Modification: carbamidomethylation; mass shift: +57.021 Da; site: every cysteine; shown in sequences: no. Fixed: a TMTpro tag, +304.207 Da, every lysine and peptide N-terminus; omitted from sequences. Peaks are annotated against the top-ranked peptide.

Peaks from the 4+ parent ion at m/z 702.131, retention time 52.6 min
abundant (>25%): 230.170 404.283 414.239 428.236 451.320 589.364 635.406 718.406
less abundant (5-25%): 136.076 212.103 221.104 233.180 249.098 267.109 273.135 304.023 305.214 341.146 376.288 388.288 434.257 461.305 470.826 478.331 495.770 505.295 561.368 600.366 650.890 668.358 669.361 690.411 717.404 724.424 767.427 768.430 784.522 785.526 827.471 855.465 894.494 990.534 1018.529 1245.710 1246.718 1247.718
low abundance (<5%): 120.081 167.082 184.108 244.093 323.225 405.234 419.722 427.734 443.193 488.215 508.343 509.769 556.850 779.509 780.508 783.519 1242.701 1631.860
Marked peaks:
451.320 → y1 +K
470.826 → y3++ +GK
556.850 → y5++ +GD
600.366 → y6++ +S
650.890 → y7++ +T
724.424 → y8++ +F
894.494 → y11++ +PNE
404.283 → b1 +V
461.305 → b2 +G
589.364 → b3 +Q
718.406 → b4 +E
855.465 → b5 +H
428.236 → b5++
1018.529 → b6 +Y
509.769 → b6++
419.722 → b5-NH3++
376.288 → a1
561.368 → a3
690.411 → a4
827.471 → a5
990.534 → a6
184.108 → int. PN-CO
212.103 → int. PN
244.093 → int. NE
249.098 → int. EH-H2O
267.109 → int. EH
341.146 → int. PNE
488.215 → int. PNEF
120.081 → immonium F
136.076 → immonium Y
305.214 → tag ion
Proposed sequence: VGQEHYPNEFTSGDGKK
Certainty: 99%
Formula: C106[13C]21H196N26[15N]6O38
Matched intensity: 63%
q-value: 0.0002
Source protein: Beta-ureidopropionase (Upb1, Q03248)
Protein positions: 289-305
Protein's organism: Rattus norvegicus
Order taken from the database: P7-E9, G13-D14, G15-K16

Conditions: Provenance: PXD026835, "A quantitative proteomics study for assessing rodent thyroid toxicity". The sample was taken from Rattus norvegicus. Male Wistar rats were fed the direct thyroid toxicant propylthiouracil or the indirect toxicant phenytoin at two doses for 2 or 4 weeks, or 4 weeks plus 2 weeks recovery, with vehicle-diet controls, to study thyroid toxicity by multi-omics. Liver and thyroid proteomes were measured in TMTpro 16-plex mixes, each combining treatment groups, controls and a pooled reference. The runs here are the two fractions of one liver TMT mix. Sample details: strain: Wistar (RjHan:WI), male; material: liver; fraction: 1. Protease: trypsin. Measured on Q Exactive HF (HCD).